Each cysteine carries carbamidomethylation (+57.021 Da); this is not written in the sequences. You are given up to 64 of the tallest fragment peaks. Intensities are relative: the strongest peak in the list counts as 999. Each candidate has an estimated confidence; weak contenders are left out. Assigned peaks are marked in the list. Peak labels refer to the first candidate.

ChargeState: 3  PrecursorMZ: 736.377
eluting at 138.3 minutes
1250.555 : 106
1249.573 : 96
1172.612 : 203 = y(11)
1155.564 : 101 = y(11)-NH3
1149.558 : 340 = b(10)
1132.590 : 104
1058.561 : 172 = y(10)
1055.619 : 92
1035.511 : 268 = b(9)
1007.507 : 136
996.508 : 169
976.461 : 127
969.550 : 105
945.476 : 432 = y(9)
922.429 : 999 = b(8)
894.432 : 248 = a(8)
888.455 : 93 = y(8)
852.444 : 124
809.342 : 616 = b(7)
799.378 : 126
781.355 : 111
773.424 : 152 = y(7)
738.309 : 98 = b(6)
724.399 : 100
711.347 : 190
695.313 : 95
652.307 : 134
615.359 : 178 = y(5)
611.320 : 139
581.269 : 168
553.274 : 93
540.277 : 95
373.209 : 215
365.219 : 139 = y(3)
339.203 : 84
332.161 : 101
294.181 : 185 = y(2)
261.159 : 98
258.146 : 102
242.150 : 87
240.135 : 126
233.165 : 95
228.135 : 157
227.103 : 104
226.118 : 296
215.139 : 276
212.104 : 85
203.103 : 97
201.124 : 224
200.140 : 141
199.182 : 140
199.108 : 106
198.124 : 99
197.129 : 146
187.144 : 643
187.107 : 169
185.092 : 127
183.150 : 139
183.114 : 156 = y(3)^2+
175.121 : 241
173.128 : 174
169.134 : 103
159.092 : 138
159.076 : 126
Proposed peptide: DDRTYSALINLGDGTHIAFK
Chance of being right: 99%
Could also be: none close
Chemical formula: C97H151N27O32
Bonds covered: 11 of 19
Protein's organism: Caenorhabditis elegans
Observed mass: 2206.109 Da

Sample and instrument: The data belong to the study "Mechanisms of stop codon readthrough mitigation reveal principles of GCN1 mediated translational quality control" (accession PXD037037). Organisms in this study: Caenorhabditis elegans and Homo sapiens. Proteins were digested with trypsin. Acquisition: HCD on Q Exactive HF.